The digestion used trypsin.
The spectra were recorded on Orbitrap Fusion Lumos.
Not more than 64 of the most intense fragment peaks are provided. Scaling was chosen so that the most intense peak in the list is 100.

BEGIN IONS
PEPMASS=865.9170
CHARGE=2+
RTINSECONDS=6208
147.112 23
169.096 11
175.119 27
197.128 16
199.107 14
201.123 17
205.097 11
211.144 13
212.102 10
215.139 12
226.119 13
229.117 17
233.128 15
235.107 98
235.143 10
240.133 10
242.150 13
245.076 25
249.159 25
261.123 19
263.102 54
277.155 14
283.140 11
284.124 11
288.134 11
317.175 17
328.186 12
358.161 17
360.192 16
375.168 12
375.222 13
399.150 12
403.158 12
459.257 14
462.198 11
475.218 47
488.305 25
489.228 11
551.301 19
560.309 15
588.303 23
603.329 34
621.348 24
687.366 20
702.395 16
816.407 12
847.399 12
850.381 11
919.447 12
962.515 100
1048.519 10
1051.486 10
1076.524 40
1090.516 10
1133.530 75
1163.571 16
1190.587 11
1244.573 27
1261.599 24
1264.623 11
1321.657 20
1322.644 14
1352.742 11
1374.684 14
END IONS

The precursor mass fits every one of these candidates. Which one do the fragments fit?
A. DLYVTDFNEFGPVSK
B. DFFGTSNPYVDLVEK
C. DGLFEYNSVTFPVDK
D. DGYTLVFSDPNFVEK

B.

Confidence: confident, 99%
Peak assignments: y1 +K at 147.11 | y3 +VE at 375.22 | y4 +L at 488.31 | y5 +D at 603.33 | y6 +V at 702.40 | y8 +PY at 962.52 | y10 +SN at 1163.57 | y11 +T at 1264.62 | y12 +G at 1321.66 | b2 +DF at 263.10 | a2 at 235.11 | int VDL at 328.19 | int PYV at 360.19 | int SNPY at 462.20 | int PYVD at 475.22 | int PYVDL at 588.30 | int PYVDLV at 687.37